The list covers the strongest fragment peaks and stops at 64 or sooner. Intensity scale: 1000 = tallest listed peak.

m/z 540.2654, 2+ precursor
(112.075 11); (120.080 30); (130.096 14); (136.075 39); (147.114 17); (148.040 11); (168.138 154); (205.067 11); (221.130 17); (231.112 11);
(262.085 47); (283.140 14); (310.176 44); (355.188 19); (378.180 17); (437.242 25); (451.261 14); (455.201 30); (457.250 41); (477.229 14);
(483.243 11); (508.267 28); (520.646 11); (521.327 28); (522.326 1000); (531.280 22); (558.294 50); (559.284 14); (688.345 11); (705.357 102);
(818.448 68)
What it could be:
1. GGM(ox)IFTFYK	confident, 99%
Mods: oxidation on M3
Formula: C52H74N10O13S
Bonds covered: 7 of 8
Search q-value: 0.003
Neutral mass: 1078.516 Da
Termini: one end was not made by the enzyme
Fragment annotation:
mz,ion
147.114,y1
310.176,y2
457.250,y3
558.294,y4
705.357,y5
818.448,y6
483.243,y7^2+
262.085,b3
688.345,y5-NH3
559.284,b6-CH4SO
508.267,parent-CH4SO^2+
120.080,Imm-F
136.075,Imm-Y

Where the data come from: Organism: Arabidopsis thaliana. The protease here was trypsin. Data were collected on TripleTOF 5600.